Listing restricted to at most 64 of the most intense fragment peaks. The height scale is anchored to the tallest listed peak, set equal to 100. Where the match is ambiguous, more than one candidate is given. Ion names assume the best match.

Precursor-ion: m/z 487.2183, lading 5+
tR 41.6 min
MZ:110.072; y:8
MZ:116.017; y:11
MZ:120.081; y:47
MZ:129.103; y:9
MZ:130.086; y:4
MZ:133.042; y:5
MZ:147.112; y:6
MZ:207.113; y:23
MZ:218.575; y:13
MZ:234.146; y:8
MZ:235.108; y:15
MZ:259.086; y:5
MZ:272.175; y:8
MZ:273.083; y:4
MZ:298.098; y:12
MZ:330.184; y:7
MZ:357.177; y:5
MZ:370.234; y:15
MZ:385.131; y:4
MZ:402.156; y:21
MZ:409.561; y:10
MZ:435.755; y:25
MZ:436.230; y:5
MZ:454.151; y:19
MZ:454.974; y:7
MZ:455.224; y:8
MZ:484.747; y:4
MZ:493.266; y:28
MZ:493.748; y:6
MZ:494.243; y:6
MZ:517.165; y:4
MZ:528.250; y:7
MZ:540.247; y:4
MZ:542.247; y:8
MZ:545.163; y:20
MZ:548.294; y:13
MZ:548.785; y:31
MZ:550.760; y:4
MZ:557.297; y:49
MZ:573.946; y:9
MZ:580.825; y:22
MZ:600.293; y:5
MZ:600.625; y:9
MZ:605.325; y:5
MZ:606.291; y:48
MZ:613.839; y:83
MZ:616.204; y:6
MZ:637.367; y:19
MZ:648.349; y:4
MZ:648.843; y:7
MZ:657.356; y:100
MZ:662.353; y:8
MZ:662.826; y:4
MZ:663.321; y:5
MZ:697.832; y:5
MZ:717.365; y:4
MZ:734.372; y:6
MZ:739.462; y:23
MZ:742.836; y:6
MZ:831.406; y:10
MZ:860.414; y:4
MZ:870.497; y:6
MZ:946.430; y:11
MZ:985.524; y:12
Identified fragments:
H immonium 110.072
y1-H2O 129.103
y1-NH3 130.086
C(cam) immonium 133.042
y1 147.112
y2 234.146
b4++ 273.083
b2 298.098
b3 385.131
y7++ 436.230
y8++ 493.748
a4 517.165
y9-H2O++ 542.247
b4 545.163
y14+++ 573.946
y15+++ 606.291
b5 616.204
y11-H2O++ 663.321
y6-NH3 717.365
y6 734.372
y14++ 860.414
Top candidate: HC[Carbamidomethyl]SC[Carbamidomethyl]APGYRLEDDHQLC[Carbamidomethyl]VSK
Probability correct: 99%
Calculated mass: 2431.0467 Da
Precursor mass error: +3.4 ppm
Bond coverage: 10 of 19
Observed mass: 2431.055 Da

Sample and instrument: The peptides come from proteins digested with trypsin. Fragmentation: HCD; instrument: Orbitrap Fusion Lumos.